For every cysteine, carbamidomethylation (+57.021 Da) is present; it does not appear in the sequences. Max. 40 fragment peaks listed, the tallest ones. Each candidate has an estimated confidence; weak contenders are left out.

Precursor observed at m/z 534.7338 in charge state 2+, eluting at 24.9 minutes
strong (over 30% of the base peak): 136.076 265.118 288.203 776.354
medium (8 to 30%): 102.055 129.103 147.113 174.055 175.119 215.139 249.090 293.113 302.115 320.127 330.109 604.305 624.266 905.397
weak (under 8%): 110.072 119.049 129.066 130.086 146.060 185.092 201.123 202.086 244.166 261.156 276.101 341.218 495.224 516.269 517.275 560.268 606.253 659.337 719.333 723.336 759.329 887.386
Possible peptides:
1. YEGN(deam)SNDIR 99%
Molecular formula: C43H65N13O19
Theoretical neutral mass: 1067.4520 Da
Mass error: +1.0 ppm
Backbone bonds with an ion: 7 of 8
Source protein: Drebrin-like protein (DBNL, Q9UJU6)
Residues: 33-41
Species: Homo sapiens
Order not shown by the fragments: N6-D7
Fragment annotation:
102.06: Imm-E
136.08: Imm-Y
175.12: y1
265.12: a2
288.20: y2
293.11: b2
517.28: y4
604.31: y5
719.33: y6
759.33: y7-NH3
776.35: y7
887.39: y8-H2O
905.40: y8

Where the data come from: Species of origin: Homo sapiens. The experiment used HCD for fragmentation.